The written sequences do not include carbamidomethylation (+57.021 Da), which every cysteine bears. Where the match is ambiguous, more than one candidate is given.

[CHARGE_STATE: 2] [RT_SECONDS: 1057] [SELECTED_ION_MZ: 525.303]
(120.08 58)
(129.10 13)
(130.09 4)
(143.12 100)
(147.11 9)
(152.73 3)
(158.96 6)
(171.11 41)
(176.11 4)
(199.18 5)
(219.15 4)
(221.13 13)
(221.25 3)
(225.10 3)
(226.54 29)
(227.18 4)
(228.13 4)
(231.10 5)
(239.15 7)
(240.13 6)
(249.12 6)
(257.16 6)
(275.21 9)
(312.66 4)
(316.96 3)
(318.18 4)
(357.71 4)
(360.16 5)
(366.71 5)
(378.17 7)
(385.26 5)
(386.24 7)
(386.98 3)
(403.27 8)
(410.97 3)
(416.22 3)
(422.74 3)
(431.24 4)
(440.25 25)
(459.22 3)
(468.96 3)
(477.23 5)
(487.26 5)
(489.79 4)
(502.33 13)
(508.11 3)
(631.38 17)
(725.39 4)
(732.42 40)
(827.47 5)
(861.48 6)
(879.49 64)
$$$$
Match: AVFTEVQKK (almost certain)
PTMs: none
Elemental formula: C48H80N12O14
Monoisotopic mass: 1048.5917 Da
Intensity explained: 81%
Backbone bonds with an ion: 8 of 8
Protein match: Peptidase M24 domain-containing protein (FOMPIDRAFT_1023315, S8FTC9)
Position in protein: 272-280
Neutral mass: 1048.591 Da
Peak labels:
y1	147.11
y2	275.21
y3	403.27
y4	502.33
y5	631.38
y6	732.42
y6 2+	366.71
y7	879.49
y7 2+	440.25
y8 2+	489.79
b2	171.11
b3	318.18
y1-H2O	129.10
y1-NH3	130.09
y3-H2O	385.26
y3-NH3	386.24
y6-H2O 2+	357.71
y7-H2O	861.48
y7-H2O 2+	431.24
a2	143.12
int FT-CO	221.13
int VQ	228.13
int TE	231.10
int FT	249.12
int QK	257.16
int FTE-H2O	360.16
int FTE	378.17
int VFTE	477.23
imm(F)	120.08

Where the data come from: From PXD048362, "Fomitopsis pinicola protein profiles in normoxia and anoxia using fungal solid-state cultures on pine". Species sampled: Fomitopsis pinicola. Enzymatic digestion was performed using trypsin. The instrument used was Orbitrap Exploris 480.